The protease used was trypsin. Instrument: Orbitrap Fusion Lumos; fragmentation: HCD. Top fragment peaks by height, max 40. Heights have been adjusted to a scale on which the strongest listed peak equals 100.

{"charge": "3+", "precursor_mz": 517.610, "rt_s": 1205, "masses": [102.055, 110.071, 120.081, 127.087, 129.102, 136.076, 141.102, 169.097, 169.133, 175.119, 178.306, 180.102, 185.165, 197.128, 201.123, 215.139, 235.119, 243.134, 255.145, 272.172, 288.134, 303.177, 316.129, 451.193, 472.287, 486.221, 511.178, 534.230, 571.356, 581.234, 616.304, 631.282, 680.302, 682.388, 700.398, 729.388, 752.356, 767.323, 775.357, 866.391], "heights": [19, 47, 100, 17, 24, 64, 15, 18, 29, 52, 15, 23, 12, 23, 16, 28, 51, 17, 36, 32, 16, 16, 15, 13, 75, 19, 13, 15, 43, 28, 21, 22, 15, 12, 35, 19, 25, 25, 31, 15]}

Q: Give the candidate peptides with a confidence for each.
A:
1. KLHEDEVEVSLPR [secure]

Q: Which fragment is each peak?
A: 472.287 = y4, 175.119 = y1, 110.071 = Imm-H, 571.356 = y5, 255.145 = y2-17, 700.398 = y6, 272.172 = y2, 752.356 = b6, 102.055 = Imm-E, 511.178 = int(HEDE), 682.388 = y6-18

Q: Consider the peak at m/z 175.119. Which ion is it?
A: Assignment for m/z 175.119: y1, i.e. the last residue (R), charge 1+.

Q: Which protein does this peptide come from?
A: Serpin domain-containing protein (O3P69_015334, A0AAW0T4Z8), residues 334 to 346.

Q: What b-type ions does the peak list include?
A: b6.

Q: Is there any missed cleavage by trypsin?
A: Missed after K1; count 1.